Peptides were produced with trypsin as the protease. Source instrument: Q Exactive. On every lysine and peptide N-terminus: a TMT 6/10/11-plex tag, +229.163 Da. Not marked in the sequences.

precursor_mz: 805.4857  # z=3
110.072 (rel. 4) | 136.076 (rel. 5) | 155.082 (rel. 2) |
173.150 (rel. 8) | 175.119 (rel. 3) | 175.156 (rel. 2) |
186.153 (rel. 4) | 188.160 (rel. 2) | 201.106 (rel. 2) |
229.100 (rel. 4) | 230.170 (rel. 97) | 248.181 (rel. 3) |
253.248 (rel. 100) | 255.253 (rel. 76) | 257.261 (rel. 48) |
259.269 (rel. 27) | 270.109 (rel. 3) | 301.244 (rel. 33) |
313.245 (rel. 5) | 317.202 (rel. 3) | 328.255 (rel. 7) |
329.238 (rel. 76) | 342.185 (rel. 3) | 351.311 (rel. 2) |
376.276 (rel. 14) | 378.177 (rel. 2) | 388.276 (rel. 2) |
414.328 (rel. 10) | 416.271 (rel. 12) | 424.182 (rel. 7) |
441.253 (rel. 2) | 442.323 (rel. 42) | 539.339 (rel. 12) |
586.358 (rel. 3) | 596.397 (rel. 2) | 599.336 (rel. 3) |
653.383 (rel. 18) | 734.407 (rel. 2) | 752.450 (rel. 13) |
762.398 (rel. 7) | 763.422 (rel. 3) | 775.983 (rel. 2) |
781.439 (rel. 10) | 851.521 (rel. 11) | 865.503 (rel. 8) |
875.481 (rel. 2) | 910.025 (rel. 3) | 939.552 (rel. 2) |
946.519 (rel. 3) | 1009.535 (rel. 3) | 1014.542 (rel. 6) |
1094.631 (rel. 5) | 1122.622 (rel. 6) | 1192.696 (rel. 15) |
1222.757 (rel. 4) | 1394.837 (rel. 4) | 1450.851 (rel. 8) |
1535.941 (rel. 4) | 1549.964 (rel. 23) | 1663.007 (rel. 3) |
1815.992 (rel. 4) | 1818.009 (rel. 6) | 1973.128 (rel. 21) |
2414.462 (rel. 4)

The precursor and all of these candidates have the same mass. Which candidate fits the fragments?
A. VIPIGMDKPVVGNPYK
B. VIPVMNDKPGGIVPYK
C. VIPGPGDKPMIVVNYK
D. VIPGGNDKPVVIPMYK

C, namely VIPGPGDKPMIVVNYK.

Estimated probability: 0.99
Fragment annotation:
immonium Y 136.076
whole tag 230.170
int(PGD) 270.109
a1+ 301.244
b1+ 329.238
int(PMI) 342.185
y1+ 376.276
a2+ 414.328
int(PGPGD) 424.182
int(PMIV) 441.253
b2+ 442.323
y2+ 539.339
int(KPM) 586.358
b4+ 596.397
y3+ 653.383
y4+ 752.450
int(PGPGDK) 781.439
y5+ 851.521
b7+ 865.503
y12++ 910.025
y8+ 1192.696
b8+ 1222.757
b10+ 1450.851
y9+ 1549.964
b12+ 1663.007
y14+ 1973.128
Apparently also in the isolation window: GGGPTYLAIQSQPPGSVMGTLR/3 at m/z 806.10, with y1+ 175.119, b5+ 599.336, b6+ 762.398, b7+ 875.481, b8+ 946.519, y10+ 1014.542